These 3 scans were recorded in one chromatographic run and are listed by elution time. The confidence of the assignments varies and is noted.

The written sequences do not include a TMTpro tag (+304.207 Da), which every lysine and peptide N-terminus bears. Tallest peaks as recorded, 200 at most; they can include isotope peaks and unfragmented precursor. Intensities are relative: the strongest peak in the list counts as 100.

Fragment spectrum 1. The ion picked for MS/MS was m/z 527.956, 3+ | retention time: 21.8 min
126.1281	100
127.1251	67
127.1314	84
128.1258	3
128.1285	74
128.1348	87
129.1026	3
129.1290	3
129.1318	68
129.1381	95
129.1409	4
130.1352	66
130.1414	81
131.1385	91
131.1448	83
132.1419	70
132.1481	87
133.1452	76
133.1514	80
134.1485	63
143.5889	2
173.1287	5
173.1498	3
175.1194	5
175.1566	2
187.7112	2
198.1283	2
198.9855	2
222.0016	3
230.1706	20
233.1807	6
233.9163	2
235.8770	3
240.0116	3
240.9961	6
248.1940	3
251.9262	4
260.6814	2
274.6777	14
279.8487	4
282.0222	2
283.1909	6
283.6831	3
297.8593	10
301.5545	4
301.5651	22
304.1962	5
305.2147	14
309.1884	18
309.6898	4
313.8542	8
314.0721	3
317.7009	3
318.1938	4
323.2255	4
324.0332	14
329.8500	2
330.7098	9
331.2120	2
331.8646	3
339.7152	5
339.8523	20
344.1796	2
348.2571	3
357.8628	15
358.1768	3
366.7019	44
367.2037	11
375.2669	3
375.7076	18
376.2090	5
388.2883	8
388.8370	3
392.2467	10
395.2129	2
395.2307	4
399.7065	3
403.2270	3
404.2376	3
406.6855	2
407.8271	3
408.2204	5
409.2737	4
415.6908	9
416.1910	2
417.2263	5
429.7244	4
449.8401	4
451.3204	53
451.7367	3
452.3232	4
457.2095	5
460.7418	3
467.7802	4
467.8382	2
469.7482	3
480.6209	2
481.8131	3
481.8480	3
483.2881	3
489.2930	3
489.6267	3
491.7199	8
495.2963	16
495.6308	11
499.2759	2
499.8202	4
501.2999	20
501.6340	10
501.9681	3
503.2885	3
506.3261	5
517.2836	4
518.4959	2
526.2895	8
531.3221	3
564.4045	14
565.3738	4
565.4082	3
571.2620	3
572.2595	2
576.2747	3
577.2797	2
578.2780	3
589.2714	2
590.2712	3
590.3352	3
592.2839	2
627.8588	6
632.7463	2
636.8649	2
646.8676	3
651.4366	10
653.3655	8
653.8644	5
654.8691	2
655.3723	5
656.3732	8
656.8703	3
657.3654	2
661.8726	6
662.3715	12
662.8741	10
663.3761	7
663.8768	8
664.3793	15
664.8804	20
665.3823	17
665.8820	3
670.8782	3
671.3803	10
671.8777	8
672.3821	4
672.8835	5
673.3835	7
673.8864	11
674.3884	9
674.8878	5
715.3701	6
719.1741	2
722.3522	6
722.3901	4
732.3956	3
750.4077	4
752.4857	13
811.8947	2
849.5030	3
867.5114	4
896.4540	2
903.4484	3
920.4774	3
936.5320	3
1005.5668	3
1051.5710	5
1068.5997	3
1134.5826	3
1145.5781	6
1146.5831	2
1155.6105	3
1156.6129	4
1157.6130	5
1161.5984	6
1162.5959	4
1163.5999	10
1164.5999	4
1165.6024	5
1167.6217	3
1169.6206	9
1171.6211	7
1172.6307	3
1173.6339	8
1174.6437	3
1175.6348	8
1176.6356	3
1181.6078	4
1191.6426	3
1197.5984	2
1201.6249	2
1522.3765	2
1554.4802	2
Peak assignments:
* 451.3204 = y_1 +K
* 564.4045 = y_2 +L
* 651.4366 = y_3 +S
* 752.4857 = y_4 +T
* 867.5114 = y_5 +D
* 392.2467 = b_1 +S
* 274.6777 = b_2^2 +R
* 358.1768 = b_3^2 +S[Phospho]
* 415.6908 = b_4^2 +D
* 849.5030 = y_5-18
* 936.5320 = y_6-98
* 531.3221 = b_2-17
* 309.1884 = b_3-98^2
* 732.3956 = b_4-98
* 366.7019 = b_4-98^2
* 406.6855 = b_4-18^2
* 417.2263 = b_5-98^2
* 457.2095 = b_5-18^2
* 920.4774 = b_6-98
* 460.7418 = b_6-98^2
* 517.2836 = b_7-98^2
* 495.2963 = precursor-98^3
* 305.2147 = cleaved tag
* 126.1281 = reporter
* 127.1251 = reporter
* 127.1314 = reporter
* 128.1258 = reporter
* 128.1285 = reporter
* 128.1348 = reporter
* 129.1290 = reporter
* 129.1318 = reporter
* 129.1381 = reporter
* 129.1409 = reporter
* 130.1352 = reporter
* 130.1414 = reporter
* 131.1385 = reporter
* 131.1448 = reporter
* 132.1419 = reporter
* 132.1481 = reporter
* 133.1452 = reporter
* 133.1514 = reporter
* 134.1485 = reporter
* 309.6898 = b_3-98^2+i
* 367.2037 = b_4-98^2+i
* 416.1910 = b_4^2+i
* 452.3232 = y_1+i
* 495.6308 = precursor-98^3+i
* 565.4082 = y_2+i
Candidate peptides: {"SRS[Phospho]DTSLK": 0.99}
Explained intensity: 67%
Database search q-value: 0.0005
Order taken from the database: none

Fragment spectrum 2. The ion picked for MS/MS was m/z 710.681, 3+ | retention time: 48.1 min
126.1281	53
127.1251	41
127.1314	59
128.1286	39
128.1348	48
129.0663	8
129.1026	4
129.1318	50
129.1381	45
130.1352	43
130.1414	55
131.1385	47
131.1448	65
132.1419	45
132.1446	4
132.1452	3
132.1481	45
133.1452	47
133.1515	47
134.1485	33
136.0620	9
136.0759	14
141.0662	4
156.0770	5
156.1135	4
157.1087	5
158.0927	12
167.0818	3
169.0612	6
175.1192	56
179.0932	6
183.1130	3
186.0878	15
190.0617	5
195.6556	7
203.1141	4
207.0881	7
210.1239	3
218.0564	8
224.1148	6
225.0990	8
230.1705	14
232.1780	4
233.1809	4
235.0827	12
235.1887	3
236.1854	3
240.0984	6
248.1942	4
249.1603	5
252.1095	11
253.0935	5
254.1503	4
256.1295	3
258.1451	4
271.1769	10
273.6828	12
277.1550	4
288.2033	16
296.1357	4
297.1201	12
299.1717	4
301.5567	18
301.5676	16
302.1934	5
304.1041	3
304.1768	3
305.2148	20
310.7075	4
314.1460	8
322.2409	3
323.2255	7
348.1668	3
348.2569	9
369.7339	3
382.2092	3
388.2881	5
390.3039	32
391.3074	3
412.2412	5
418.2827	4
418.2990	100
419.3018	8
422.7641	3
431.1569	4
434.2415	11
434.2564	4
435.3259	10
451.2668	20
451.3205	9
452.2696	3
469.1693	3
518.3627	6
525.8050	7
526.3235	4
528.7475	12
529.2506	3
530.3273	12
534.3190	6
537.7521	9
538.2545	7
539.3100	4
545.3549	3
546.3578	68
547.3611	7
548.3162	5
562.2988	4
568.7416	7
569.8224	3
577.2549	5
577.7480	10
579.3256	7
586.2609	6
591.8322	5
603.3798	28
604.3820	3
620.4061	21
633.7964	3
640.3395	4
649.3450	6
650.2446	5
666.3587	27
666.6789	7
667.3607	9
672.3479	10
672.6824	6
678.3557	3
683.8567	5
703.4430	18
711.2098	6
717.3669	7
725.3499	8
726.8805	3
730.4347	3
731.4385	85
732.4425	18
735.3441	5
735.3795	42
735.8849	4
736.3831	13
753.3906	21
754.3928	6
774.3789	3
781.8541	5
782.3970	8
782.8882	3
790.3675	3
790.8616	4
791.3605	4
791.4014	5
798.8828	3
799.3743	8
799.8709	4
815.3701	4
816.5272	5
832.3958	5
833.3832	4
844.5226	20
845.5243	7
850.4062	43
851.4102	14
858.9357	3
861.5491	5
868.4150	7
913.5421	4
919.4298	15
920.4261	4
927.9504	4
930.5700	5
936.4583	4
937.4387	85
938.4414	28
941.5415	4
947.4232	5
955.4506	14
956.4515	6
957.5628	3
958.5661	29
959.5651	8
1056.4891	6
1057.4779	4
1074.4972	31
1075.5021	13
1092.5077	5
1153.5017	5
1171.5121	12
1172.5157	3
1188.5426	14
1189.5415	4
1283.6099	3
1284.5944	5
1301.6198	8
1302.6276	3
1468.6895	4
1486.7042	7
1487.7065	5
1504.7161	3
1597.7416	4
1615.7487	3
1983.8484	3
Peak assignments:
* 175.1192 = y_1 +R
* 288.2033 = y_2 +I
* 451.2668 = y_3 +Y
* 579.3256 = y_4 +Q
* 666.3587 = y_5 +S
* 418.2990 = b_1 +I
* 546.3578 = b_2 +Q
* 603.3798 = b_3 +G
* 731.4385 = b_4 +Q
* 844.5226 = b_5 +L
* 958.5661 = b_6 +N
* 548.3162 = b_7^2 +H
* 591.8322 = b_8^2 +S
* 649.3450 = b_9^2 +D
* 157.1087 = y_1-18
* 158.0927 = y_1-17
* 271.1769 = y_2-17
* 434.2415 = y_3-17
* 562.2988 = y_4-17
* 735.3795 = y_6-98
* 850.4062 = y_7-98
* 937.4387 = y_8-98
* 1074.4972 = y_9-98
* 537.7521 = y_9-98^2
* 1188.5426 = y_10-98
* 1301.6198 = y_11-98
* 1486.7042 = y_13-98
* 941.5415 = b_6-17
* 539.3100 = b_7-18^2
* 640.3395 = b_9-18^2
* 683.8567 = b_10-98^2
* 791.4014 = b_12-98^2
* 390.3039 = a_1
* 518.3627 = a_2
* 703.4430 = a_4
* 816.5272 = a_5
* 930.5700 = a_6
* 186.0878 = internal QG
* 207.0881 = internal HS-18
* 224.1148 = internal NH-28
* 225.0990 = internal HS
* 249.1603 = internal YI-28
* 252.1095 = internal NH
* 277.1550 = internal YI
* 299.1717 = internal GQL
* 314.1460 = internal QGQ
* 136.0759 = Y immonium
* 305.2148 = cleaved tag
* 126.1281 = reporter
* 127.1251 = reporter
* 127.1314 = reporter
* 128.1286 = reporter
* 128.1348 = reporter
* 129.1318 = reporter
* 129.1381 = reporter
* 130.1352 = reporter
* 130.1414 = reporter
* 131.1385 = reporter
* 131.1448 = reporter
* 132.1419 = reporter
* 132.1446 = reporter
* 132.1452 = reporter
* 132.1481 = reporter
* 133.1452 = reporter
* 133.1515 = reporter
* 134.1485 = reporter
* 391.3074 = a_1+i
* 419.3018 = b_1+i
* 452.2696 = y_3+i
* 538.2545 = y_9-98^2+i
* 547.3611 = b_2+i
* 604.3820 = b_3+i
* 667.3607 = y_5+i
* 732.4425 = b_4+i
* 736.3831 = y_6-98+i
* 845.5243 = b_5+i
* 851.4102 = y_7-98+i
* 938.4414 = y_8-98+i
* 959.5651 = b_6+i
* 1075.5021 = y_9-98+i
* 1189.5415 = y_10-98+i
* 1302.6276 = y_11-98+i
* 1487.7065 = y_13-98+i
Candidate peptides: {"IQGQLNHSDS[Phospho]SQYIR": 0.95, "IQGQLNHS[Phospho]DSSQYIR": 0.05}
Explained intensity: 73%
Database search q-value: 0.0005
Order taken from the database: none

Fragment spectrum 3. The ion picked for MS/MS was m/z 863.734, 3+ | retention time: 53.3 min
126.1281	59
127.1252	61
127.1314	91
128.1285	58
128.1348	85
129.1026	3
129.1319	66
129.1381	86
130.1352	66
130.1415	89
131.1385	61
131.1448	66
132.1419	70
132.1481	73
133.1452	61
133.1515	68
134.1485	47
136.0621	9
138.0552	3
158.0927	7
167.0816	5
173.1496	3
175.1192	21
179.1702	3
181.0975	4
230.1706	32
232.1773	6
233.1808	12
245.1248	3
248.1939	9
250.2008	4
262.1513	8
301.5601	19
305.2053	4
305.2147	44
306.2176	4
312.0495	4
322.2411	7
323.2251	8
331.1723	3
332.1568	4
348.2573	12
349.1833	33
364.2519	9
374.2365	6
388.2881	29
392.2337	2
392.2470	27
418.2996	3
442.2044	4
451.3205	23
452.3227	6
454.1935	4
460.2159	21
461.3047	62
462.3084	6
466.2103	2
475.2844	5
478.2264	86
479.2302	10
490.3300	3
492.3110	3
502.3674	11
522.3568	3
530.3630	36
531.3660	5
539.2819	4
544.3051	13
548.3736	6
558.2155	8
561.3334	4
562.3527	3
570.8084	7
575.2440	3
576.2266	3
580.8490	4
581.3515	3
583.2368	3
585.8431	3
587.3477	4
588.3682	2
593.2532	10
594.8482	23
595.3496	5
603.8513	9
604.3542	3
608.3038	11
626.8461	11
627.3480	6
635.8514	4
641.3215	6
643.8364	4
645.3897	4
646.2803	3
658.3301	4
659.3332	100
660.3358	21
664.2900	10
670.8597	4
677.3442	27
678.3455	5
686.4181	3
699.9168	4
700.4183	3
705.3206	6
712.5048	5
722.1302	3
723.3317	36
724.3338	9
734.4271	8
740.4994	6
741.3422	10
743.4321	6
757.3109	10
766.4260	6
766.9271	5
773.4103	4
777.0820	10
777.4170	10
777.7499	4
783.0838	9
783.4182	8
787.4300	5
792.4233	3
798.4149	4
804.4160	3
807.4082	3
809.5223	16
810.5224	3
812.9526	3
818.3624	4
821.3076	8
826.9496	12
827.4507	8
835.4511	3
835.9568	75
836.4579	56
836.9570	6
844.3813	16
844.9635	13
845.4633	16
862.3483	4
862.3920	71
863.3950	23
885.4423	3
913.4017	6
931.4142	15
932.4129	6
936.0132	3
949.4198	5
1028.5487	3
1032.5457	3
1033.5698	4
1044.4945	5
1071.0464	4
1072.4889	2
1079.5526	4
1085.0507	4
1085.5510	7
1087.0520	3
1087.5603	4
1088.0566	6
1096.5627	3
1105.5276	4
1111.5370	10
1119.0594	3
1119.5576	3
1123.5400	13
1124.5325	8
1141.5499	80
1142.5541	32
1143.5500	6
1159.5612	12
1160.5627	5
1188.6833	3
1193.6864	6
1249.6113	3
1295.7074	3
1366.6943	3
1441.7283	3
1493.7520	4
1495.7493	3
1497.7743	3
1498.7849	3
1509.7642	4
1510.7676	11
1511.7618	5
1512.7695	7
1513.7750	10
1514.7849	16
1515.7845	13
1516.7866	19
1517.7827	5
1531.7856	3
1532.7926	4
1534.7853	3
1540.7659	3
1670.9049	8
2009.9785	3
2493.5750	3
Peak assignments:
* 175.1192 = y_1 +R
* 262.1513 = y_2 +S
* 349.1833 = y_3 +S
* 478.2264 = y_4 +E
* 593.2532 = y_5 +D
* 664.2900 = y_6 +A
* 392.2470 = b_1 +S
* 539.2819 = b_2 +M[Oxidation]
* 821.3076 = b_4 +S[Phospho]D
* 158.0927 = y_1-17
* 245.1248 = y_2-17
* 331.1723 = y_3-18
* 332.1568 = y_3-17
* 460.2159 = y_4-18
* 575.2440 = y_5-18
* 576.2266 = y_5-17
* 646.2803 = y_6-18
* 844.3813 = y_8-18
* 931.4142 = y_9-98
* 466.2103 = y_9-98^2
* 1044.4945 = y_10-98
* 1141.5499 = y_11-98
* 787.4300 = y_12-98^2
* 1670.9049 = y_13-98
* 835.9568 = y_13-98^2
* 475.2844 = b_2-64
* 608.3038 = b_3-98
* 723.3317 = b_4-98
* 757.3109 = b_4-64
* 626.8461 = b_6-98^2
* 364.2519 = a_1
* 645.3897 = internal DPK
* 740.4994 = internal PKPL
* 305.2147 = cleaved tag
* 126.1281 = reporter
* 127.1252 = reporter
* 127.1314 = reporter
* 128.1285 = reporter
* 128.1348 = reporter
* 129.1319 = reporter
* 129.1381 = reporter
* 130.1352 = reporter
* 130.1415 = reporter
* 131.1385 = reporter
* 131.1448 = reporter
* 132.1419 = reporter
* 132.1481 = reporter
* 133.1452 = reporter
* 133.1515 = reporter
* 134.1485 = reporter
* 306.2176 = cleaved tag+i
* 479.2302 = y_4+i
* 627.3480 = b_6-98^2+i
* 724.3338 = b_4-98+i
* 836.4579 = y_13-98^2+i
* 836.9570 = y_13-98^2+2i
* 932.4129 = y_9-98+i
* 1142.5541 = y_11-98+i
* 1143.5500 = y_11-98+2i
Candidate peptides: {"SM[Oxidation]S[Phospho]DPKPLS[Phospho]PTADESSR": 0.60, "SM[Oxidation]S[Phospho]DPKPLSPT[Phospho]ADESSR": 0.35}

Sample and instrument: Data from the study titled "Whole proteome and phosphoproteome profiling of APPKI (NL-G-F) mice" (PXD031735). Origin (species): Mus musculus. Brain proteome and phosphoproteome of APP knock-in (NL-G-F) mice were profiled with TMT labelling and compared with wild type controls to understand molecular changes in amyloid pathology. Enzymatic digestion was performed using trypsin. These are HCD spectra acquired on Q Exactive HF.